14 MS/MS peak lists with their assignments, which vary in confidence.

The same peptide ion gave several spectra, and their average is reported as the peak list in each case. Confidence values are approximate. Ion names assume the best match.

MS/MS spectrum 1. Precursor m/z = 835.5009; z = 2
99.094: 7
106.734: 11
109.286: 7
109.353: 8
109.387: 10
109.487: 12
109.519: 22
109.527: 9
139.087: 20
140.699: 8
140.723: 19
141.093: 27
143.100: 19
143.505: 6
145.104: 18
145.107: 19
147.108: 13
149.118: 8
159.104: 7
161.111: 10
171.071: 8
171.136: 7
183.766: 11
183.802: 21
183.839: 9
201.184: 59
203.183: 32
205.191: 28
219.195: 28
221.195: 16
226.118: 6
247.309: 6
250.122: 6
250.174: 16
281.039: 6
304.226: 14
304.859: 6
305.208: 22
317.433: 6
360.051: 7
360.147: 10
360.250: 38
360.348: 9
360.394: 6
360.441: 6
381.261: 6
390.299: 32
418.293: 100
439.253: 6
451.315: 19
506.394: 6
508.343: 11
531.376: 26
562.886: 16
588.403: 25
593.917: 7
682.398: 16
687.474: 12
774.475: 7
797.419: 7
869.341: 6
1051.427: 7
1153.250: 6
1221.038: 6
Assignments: intact tag (305.208) | a1 (390.299) | b1 (418.293) | y1 (451.315) | y2 (508.343) | b2 (531.376) | b3 (588.403) | y4 (682.398) | b4 (687.474) | b5 (774.475) | y5 (797.419)
Rank 1: (itraq8)-IIGVSVDSSGK(itraq8) (prob. 0.99)

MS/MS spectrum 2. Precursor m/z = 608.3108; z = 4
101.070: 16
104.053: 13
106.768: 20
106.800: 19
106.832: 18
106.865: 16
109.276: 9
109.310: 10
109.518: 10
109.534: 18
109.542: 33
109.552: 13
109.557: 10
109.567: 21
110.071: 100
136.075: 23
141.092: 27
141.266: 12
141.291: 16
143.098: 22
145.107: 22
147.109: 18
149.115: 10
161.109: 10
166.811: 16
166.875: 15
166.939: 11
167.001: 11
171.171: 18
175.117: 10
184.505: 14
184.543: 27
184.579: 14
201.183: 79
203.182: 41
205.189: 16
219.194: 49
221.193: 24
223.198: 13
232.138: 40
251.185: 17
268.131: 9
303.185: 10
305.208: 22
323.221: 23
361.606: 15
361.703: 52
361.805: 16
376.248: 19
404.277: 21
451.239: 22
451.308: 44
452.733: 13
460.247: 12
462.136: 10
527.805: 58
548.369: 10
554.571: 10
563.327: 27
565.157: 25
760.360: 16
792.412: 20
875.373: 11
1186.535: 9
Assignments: immonium Q (101.070) | immonium M (104.053) | y1 (175.117) | y2 (232.138) | intact tag (305.208) | b1 (376.248) | y4 (460.247) | b4++ (527.805) | b5++ (563.327) | y7 (760.360) | y8 (875.373)
Rank 1: (itraq8)-AMK(itraq8)DAIEGMN(deam)GQDLDGR (prob. 0.90)

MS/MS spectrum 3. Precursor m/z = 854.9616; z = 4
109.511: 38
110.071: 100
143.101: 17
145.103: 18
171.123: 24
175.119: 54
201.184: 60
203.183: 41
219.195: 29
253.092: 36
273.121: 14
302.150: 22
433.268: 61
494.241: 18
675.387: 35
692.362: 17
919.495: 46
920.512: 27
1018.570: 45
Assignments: immonium H (110.071) | y1 (175.119) | int(HD) (253.092) | y2-NH3 (273.121) | int(PGF) (302.150) | b1 (433.268) | y4 (494.241) | b3 (675.387) | y6 (692.362) | y9 (919.495) | y9 iso1 (920.512) | y10 (1018.570)
Rank 1: (itraq8)-QIELK(itraq8)PGFLMEHDHDVGAVVVGFDR (prob. 0.90)

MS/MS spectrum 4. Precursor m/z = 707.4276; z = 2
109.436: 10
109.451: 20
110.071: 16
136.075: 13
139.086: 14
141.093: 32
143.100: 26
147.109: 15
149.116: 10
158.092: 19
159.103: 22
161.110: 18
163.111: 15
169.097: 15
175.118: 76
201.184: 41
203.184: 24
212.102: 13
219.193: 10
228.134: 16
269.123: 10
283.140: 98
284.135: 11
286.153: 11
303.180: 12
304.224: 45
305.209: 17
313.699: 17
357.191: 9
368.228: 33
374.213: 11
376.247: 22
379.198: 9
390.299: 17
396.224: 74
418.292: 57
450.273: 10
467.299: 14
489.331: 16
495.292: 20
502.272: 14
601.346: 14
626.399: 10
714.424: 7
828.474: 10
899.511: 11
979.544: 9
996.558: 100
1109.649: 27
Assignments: y1-NH3 (158.092) | y1 (175.118) | int(PAN) (283.140) | y2-NH3 (286.153) | y2 (303.180) | intact tag (305.209) | y3-NH3 (357.191) | y3 (374.213) | a1 (390.299) | int(PANL) (396.224) | b1 (418.292) | y8++ (450.273) | int(PANLV) (495.292) | y4 (502.272) | y5 (601.346) | y6 (714.424) | y7 (828.474) | y8 (899.511) | y9-NH3 (979.544) | y9 (996.558)
Rank 1: (itraq8)-LPANLVQAQR (prob. 0.99)

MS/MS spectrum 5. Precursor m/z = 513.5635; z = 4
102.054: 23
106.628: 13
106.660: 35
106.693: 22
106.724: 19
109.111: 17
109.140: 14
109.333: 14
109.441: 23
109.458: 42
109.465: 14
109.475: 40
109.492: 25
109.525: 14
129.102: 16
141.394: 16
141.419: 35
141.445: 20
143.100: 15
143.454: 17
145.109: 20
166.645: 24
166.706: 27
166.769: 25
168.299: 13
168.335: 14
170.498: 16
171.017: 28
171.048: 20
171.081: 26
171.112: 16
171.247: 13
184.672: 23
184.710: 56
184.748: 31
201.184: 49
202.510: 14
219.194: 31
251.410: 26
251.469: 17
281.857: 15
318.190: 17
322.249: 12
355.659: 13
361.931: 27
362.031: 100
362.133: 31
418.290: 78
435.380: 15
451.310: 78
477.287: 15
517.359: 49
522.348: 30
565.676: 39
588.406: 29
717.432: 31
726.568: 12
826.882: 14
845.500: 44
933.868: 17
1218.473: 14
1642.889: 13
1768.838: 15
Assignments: immonium E (102.054) | b1 (418.290) | y1 (451.310) | b2 (517.359) | y2 (522.348) | b3 (588.406) | b4 (717.432) | b6 (845.500)
Rank 1: (itraq8)-LVAEAGIGTVASGVAK(itraq8) (prob. 0.90)

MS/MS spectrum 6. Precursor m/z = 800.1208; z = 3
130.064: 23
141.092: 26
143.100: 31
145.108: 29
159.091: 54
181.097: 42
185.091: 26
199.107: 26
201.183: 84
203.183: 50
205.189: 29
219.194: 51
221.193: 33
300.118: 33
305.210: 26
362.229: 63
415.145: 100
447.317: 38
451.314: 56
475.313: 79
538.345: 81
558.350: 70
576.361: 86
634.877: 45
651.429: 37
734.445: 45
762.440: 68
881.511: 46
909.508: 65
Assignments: immonium W (159.091) | int(PT-H2O) (181.097) | int(PS) (185.091) | int(PT) (199.107) | int(PSD) (300.118) | intact tag (305.210) | b1 (362.229) | int(PSDD) (415.145) | a2 (447.317) | y1 (451.314) | b2 (475.313) | y2 (538.345) | b3-H2O (558.350) | b3 (576.361) | y3 (651.429) | a4 (734.445) | b4 (762.440) | a5 (881.511) | b5 (909.508)
Rank 1: (itraq8)-GLTWFIPSDDPTLISK(itraq8) (prob. 0.99)

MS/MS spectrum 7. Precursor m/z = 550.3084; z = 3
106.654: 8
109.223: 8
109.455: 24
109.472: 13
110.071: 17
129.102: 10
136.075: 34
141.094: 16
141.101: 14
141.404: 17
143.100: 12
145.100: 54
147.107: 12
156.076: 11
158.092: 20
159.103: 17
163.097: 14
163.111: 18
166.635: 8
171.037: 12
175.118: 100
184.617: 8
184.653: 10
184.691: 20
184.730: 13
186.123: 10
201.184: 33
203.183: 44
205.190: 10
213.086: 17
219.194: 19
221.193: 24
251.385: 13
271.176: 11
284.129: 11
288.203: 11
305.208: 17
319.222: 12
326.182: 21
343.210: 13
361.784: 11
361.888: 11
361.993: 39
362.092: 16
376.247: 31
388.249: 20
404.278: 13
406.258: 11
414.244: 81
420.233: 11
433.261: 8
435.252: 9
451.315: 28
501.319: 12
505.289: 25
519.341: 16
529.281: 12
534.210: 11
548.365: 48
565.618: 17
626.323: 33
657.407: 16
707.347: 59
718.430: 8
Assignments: y1-NH3 (158.092) | y1 (175.118) | y2-NH3 (271.176) | y2 (288.203) | intact tag (305.208) | b1 (406.258) | y4 (501.319) | b2 (519.341) | y6 (657.407) | b4 (718.430)
Rank 1: (itraq8)-TLAQNC(cam)GVNVIR (prob. 0.99)

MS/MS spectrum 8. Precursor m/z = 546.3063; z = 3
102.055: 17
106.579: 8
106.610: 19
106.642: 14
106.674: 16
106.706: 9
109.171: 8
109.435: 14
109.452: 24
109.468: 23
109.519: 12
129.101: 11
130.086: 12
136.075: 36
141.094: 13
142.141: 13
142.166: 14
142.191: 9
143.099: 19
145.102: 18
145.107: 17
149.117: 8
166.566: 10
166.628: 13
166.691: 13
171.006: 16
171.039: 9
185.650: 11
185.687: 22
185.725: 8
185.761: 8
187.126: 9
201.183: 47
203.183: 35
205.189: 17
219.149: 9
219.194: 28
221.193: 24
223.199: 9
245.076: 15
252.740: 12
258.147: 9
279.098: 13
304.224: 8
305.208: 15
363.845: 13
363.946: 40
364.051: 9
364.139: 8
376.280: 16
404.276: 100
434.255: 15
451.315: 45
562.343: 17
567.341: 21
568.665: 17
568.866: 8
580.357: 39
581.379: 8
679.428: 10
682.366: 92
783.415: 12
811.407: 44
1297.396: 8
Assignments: immonium E (102.055) | immonium Y (136.075) | intact tag (305.208) | a1 (376.280) | b1 (404.276) | y1 (451.315) | y2-H2O (562.343) | b2 (567.341) | y2 (580.357) | y3 (679.428) | b3 (682.366) | a4 (783.415) | b4 (811.407)
Rank 1: (itraq8)-VYDEFVEK(itraq8) (prob. 0.99)

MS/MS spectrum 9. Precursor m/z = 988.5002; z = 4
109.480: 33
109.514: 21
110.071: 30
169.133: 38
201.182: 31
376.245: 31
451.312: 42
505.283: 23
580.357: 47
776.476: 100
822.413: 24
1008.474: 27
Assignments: immonium H (110.071) | b1 (376.245) | y1 (451.312) | b2 (505.283) | y2 (580.357) | y4 (776.476) | b5 (822.413) | b7 (1008.474)
Rank 1: (itraq8)-AESETGEEGPMVTESDIQHIVSSWTGIPVEK(itraq8) (prob. 0.60)

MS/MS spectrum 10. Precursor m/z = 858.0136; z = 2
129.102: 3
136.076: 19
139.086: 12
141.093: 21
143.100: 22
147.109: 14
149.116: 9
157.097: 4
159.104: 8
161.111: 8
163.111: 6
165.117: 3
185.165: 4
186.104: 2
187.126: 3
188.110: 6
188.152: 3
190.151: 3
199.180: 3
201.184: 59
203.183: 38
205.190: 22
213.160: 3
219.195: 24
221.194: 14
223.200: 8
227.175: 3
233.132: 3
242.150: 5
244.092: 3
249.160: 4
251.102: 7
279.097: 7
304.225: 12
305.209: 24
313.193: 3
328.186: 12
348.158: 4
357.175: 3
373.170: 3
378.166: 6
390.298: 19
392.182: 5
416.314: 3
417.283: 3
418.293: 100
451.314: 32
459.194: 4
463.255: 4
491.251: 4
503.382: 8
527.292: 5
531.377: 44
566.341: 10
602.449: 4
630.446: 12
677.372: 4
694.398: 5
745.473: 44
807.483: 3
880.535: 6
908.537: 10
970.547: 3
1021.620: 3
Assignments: immonium Y (136.076) | int(LV-CO) (185.165) | int(LV) (213.160) | int(LQ) (242.150) | int(QD) (244.092) | int(DY-CO) (251.102) | int(DY) (279.097) | intact tag (305.209) | int(LVD) (328.186) | int(LQD) (357.175) | int(VDY) (378.166) | a1 (390.298) | int(DYL) (392.182) | b1 (418.293) | y1 (451.314) | int(LVDY) (491.251) | a2 (503.382) | b2 (531.377) | y2 (566.341) | a3 (602.449) | b3 (630.446) | y3-NH3 (677.372) | y3 (694.398) | b4 (745.473) | y4 (807.483) | a5 (880.535) | b5 (908.537) | y5 (970.547) | b6 (1021.620)
Rank 1: (itraq8)-ILVDYLQDK(itraq8) (prob. 0.99)

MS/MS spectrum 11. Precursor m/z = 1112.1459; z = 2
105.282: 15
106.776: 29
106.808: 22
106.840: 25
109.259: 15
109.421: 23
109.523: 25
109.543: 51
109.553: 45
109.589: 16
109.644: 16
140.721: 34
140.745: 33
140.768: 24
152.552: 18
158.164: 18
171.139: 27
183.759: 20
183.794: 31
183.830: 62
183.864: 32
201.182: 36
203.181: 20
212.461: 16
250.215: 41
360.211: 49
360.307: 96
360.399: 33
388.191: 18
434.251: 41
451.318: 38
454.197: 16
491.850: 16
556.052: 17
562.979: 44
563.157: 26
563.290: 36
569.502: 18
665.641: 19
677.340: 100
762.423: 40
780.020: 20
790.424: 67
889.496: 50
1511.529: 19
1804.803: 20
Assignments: b1 (434.251) | y1 (451.318) | b2 (563.290) | b3 (677.340) | a4 (762.423) | b4 (790.424) | b5 (889.496)
Rank 1: (itraq8)-EENLVFLPGDALGLK(itraq8) (prob. 0.90)

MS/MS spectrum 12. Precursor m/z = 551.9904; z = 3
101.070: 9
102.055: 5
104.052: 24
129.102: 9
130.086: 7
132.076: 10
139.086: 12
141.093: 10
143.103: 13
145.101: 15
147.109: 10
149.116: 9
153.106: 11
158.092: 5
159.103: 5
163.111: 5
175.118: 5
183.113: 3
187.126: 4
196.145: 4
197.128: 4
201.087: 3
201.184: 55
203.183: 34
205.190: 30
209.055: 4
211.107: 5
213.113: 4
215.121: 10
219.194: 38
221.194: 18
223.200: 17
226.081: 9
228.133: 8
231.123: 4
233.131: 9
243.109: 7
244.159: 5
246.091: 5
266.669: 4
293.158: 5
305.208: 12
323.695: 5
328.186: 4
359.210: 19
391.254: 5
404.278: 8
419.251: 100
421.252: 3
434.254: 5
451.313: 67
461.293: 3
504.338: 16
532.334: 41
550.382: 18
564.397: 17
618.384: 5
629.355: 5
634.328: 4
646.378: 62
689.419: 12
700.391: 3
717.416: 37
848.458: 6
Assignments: immonium Q (101.070) | immonium M (104.052) | int(LN) (228.133) | int(NQ) (243.109) | int(MN) (246.091) | intact tag (305.208) | a1 (391.254) | b1 (419.251) | y1 (451.313) | a2 (504.338) | b2 (532.334) | y2 (564.397) | a3 (618.384) | b3-NH3 (629.355) | b3 (646.378) | a4 (689.419) | b4-NH3 (700.391) | b4 (717.416) | b5 (848.458)
Rank 1: (itraq8)-NLNAMNQLK(itraq8) (prob. 0.99)

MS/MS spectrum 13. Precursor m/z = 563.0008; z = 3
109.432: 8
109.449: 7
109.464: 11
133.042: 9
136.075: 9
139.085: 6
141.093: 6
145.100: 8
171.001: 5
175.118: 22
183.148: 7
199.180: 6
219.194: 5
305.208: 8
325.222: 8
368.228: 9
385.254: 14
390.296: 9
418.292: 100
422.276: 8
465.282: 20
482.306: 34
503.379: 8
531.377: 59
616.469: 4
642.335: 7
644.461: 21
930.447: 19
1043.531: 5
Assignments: immonium C(cam) (133.042) | y1 (175.118) | intact tag (305.208) | y3-NH3 (368.228) | y3 (385.254) | a1 (390.296) | b1 (418.292) | y4-NH3 (465.282) | y4 (482.306) | a2 (503.379) | b2 (531.377) | a3 (616.469) | y5 (642.335) | b3 (644.461) | y8 (930.447) | y9 (1043.531)
Rank 1: (itraq8)-LILISSNC(cam)PPLR (prob. 0.99)

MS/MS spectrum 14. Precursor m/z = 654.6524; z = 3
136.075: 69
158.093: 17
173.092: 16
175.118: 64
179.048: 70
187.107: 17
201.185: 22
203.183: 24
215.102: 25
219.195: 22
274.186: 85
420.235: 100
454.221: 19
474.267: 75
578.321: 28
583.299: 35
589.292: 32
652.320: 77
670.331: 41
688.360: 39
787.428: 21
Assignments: immonium Y (136.075) | y1-NH3 (158.093) | int(AT) (173.092) | y1 (175.118) | int(DV-CO) (187.107) | int(DV) (215.102) | y2 (274.186) | b1 (420.235) | y4 (474.267) | b2 (583.299) | y5 (589.292) | b3-H2O (652.320) | b3 (670.331) | y6 (688.360) | y7 (787.428)
Rank 1: (itraq8)-DYSM(ox)ATADVVDAEVR (prob. 0.99)

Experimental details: Derived from Arabidopsis thaliana. Peptides were fragmented with HCD.